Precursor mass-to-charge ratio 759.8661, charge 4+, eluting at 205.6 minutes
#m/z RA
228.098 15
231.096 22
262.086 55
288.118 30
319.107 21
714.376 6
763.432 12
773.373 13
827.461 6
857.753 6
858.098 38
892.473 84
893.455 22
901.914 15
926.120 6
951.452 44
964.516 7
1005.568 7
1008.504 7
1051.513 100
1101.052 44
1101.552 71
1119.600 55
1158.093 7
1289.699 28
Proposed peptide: TC(cam)GFGAELVSLVQEHC(cam)FHHLEAPIER
Posterior probability: 90%
Molecular formula: C133H202N38O40S2
Mass error: -1.0 ppm
Explained intensity: 54%
Backbone bonds with an ion: 11 of 25
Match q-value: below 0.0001
Measured neutral mass: 3035.435 Da
Marked peaks: 262.086 b2, 319.107 b3, 714.376 y6, 773.373 y12 2+, 827.461 y7, 857.753 y22 3+, 901.914 y14 2+, 951.452 y15 2+, 964.516 y8, 1051.513 y17 2+, 1101.052 y18 2+, 1101.552 y18 2+ M+1

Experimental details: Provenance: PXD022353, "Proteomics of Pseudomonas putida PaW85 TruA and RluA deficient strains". The analysed material came from Pseudomonas putida KT2440. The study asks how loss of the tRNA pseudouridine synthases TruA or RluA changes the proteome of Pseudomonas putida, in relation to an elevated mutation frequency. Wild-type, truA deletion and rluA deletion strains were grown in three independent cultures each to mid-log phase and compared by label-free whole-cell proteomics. Sample details: strain: PaW85 (KT2440 isogenic); material: whole cells; genotype: wild type; medium: M9 glucose + casamino acids; time: mid-log phase. Digestion was done with trypsin. For these measurements the instrument was LTQ Orbitrap XL.